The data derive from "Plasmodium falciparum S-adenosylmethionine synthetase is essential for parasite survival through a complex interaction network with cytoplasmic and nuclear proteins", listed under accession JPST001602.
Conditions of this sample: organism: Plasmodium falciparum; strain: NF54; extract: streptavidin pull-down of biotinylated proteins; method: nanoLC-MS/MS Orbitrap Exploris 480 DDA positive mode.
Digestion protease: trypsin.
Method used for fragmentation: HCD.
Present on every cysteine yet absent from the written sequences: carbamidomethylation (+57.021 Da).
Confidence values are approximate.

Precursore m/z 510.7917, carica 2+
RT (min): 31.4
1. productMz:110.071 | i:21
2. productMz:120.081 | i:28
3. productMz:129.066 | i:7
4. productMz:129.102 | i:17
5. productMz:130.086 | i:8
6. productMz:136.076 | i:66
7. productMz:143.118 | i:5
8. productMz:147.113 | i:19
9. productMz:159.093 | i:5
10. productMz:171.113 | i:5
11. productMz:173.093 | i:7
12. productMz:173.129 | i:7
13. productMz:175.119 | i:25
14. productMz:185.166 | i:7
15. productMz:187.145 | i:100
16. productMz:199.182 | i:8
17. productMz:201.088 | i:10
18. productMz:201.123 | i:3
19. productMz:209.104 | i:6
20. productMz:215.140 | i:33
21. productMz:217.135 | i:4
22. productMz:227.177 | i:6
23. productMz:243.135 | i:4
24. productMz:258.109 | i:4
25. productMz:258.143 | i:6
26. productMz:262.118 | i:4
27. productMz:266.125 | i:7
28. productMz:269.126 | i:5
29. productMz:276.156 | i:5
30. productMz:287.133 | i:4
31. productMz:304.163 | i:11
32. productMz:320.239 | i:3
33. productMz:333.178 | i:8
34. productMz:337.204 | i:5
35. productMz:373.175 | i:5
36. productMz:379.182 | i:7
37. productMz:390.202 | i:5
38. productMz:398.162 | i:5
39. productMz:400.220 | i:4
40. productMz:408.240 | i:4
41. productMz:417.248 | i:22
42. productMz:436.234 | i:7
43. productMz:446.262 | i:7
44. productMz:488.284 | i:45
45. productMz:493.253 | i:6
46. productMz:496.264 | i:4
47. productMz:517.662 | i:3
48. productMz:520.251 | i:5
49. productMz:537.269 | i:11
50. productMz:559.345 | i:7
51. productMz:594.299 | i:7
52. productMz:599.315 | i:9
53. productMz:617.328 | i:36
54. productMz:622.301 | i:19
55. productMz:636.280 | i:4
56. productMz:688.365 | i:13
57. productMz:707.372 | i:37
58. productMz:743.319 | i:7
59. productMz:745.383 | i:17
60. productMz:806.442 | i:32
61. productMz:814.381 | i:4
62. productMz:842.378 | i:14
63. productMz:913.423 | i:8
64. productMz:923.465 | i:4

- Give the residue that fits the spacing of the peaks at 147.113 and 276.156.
  Spacing 129.043 -> glutamate (E), residue mass 129.043.

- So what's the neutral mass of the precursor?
  It is 1019.569 Da, since (m/z − 1.00728) × 2 gives that value.

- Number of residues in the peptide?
  The peptide is 9 residues long.

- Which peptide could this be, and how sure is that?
  1. TLVGLFNEK - secure, 99%

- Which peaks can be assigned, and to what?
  [(120.081, "immonium F"), (129.102, "y1-H2O"), (130.086, "y1-NH3"), (147.113, "y1"), (187.145, "a2"), (215.140, "b2"), (258.143, "y2-H2O"), (276.156, "y2"), (373.175, "y3-NH3"), (390.202, "y3"), (417.248, "int VGLF"), (537.269, "y4"), (707.372, "y6"), (806.442, "y7")]

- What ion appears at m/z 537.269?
  You are looking at y4 at m/z 537.269, which corresponds to the last 4 residues (FNEK), charge 1+.

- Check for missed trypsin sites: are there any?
  Zero.

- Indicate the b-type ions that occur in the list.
  b2.

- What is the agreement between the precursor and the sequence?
  The calculated m/z comes out at 510.7898, for an error of +3.6 ppm.